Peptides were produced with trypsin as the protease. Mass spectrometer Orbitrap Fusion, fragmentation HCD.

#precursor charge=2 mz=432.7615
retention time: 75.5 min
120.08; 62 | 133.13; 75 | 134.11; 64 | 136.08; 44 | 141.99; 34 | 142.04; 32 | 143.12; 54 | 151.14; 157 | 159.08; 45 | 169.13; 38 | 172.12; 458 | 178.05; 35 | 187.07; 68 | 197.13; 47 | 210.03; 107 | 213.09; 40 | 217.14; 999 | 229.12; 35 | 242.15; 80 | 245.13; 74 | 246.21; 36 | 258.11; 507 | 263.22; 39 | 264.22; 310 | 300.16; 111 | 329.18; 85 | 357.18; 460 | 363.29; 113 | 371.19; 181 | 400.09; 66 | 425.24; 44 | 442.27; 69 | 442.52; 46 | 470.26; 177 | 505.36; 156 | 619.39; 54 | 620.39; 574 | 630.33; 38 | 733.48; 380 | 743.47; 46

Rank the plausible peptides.
MLDAAVIK[Label:2H(4)] (0.99)

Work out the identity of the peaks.
133.13 [y1-H2O], 134.11 [y1-NH3], 151.14 [y1], 159.08 [int(DA-CO)], 187.07 [int(DA)], 217.14 [a2], 229.12 [int(LD)], 242.15 [int(AAV)], 245.13 [b2], 246.21 [y2-H2O], 258.11 [int(DAA)], 264.22 [y2], 300.16 [int(LDA)], 357.18 [int(DAAV)], 363.29 [y3], 371.19 [int(LDAA)], 505.36 [y5], 620.39 [y6], 733.48 [y7]

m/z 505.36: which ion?
The signal at m/z 505.36 corresponds to y5, namely the last 5 residues (AAVIK), charge 1+.

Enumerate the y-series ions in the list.
y1, y2, y3, y5, y6 and y7.